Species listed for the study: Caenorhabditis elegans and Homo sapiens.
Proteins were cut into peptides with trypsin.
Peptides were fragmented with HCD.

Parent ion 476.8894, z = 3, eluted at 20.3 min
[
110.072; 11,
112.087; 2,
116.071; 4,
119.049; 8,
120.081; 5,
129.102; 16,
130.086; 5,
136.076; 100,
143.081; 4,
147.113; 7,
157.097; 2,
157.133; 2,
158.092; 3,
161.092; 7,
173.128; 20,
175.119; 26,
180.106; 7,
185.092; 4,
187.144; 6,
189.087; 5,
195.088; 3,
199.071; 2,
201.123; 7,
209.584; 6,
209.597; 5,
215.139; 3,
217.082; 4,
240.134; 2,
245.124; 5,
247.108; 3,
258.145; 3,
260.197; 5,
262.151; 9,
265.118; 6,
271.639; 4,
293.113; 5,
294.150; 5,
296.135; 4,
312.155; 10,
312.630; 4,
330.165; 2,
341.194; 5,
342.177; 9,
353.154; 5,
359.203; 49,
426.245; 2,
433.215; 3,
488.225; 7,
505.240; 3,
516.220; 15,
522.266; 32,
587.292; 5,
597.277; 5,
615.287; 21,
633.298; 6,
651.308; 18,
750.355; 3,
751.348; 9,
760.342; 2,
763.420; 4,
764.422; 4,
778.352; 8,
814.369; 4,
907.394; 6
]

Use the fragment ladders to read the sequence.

A neutral mass of 1427.646 Da follows from the precursor at m/z 476.8894 with charge 3+.

Series: y; read from: C-terminus; start: water plus a proton (19.018):
y1 175.119: +156.101 = R
y2 262.151: +87.032 = S
y3 359.203: +97.052 = P
y4 522.266: +163.063 = Y
y5 651.308: +129.042 = E
y6 814.369: +163.061 = Y
From the last y ion up to MH+: 614.28 = a gap of unknown composition

For the b series, read from the N-terminus and start from a proton (1.007):
b ion 296.135: +295.128 = a gap of unknown composition
b ion 353.154: +57.019 = G
b ion 516.220: +163.066 = Y
b ion 615.287: +99.067 = V
b ion 778.352: +163.065 = Y
b ion 907.394: +129.042 = E

These singly charged ions give only part of the sequence: <gap 295.128>GYVYEYPSR.

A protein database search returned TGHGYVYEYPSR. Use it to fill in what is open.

Gap 295.128 -> TGH (295.128)
Its calculated mass is 1427.647 Da, and the precursor gives 1427.646.

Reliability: 99%
Labelled peaks:
- Imm-H, 110.072
- Imm-R-NH3, 112.087
- Imm-Y, 136.076
- int. PS-CO, 157.097
- y1-NH3, 158.092
- y1, 175.119
- y3^2, 180.106
- int. PS, 185.092
- int. GH, 195.088
- y2-NH3, 245.124
- y2, 262.151
- int. YE-CO, 265.118
- int. YE, 293.113
- b3, 296.135
- y3-H2O, 341.194
- y3-NH3, 342.177
- b4, 353.154
- y3, 359.203
- a5, 488.225
- y4-NH3, 505.240
- b5, 516.220
- y4, 522.266
- a6, 587.292
- b6-H2O, 597.277
- b6, 615.287
- y5-H2O, 633.298
- y5, 651.308
- a7, 750.355
- b7-H2O, 760.342
- b7, 778.352
- y6, 814.369
- b8, 907.394